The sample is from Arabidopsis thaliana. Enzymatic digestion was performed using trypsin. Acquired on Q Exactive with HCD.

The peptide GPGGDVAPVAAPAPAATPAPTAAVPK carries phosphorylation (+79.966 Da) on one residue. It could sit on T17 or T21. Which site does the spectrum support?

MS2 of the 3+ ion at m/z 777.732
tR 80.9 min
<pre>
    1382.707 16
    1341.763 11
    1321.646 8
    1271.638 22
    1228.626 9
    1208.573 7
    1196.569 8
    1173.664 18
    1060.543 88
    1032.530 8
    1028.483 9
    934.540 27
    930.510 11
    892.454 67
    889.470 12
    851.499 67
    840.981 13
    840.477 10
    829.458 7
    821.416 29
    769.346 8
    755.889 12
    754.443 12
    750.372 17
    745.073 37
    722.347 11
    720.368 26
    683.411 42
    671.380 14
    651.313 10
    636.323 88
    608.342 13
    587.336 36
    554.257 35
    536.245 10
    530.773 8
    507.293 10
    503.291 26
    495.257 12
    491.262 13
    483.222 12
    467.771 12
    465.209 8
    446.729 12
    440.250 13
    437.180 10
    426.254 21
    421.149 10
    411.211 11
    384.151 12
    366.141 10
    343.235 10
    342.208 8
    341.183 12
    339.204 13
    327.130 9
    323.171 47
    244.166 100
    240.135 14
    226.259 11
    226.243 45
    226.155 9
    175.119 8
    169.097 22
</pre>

The site turns out to be T17: GPGGDVAPVAAPAPAAT[Phospho]PAPTAAVPK. There is a fit between y9++ at 426.254, y7 at 683.411 and y9 at 851.499 and T17, and none between y9++ at 426.254, y7 at 683.411 and y9 at 851.499 and T21.

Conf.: very strong, 98%
Fragment matches:
244.166  y2
343.235  y3
683.411  y7
342.208  y7++
754.443  y8
851.499  y9
426.254  y9++
1271.638  y13
636.323  y13++
720.368  y15++
755.889  y16++
889.470  y19++
384.151  b5
483.222  b6
554.257  b7
651.313  b8
750.372  b9
821.416  b10
892.454  b11
1060.543  b13
1228.626  b15
226.155  y2-H2O
934.540  y10-H3PO4
467.771  y10-H3PO4++
503.291  y11-H3PO4++
1173.664  y13-H3PO4
587.336  y13-H3PO4++
1341.763  y15-H3PO4
671.380  y15-H3PO4++
840.477  y19-H3PO4++
366.141  b5-H2O
465.209  b6-H2O
536.245  b7-H2O
1382.707  b17-H3PO4
745.073  precursor-H3PO4+++
169.097  internal AP
240.135  internal AAP
327.130  internal PGGD
339.204  internal APVA
341.183  internal APTA
421.149  internal PAAT[Phospho]
440.250  internal PTAAV
507.293  internal PVAAPA
840.981  y19-H3PO4++ isotope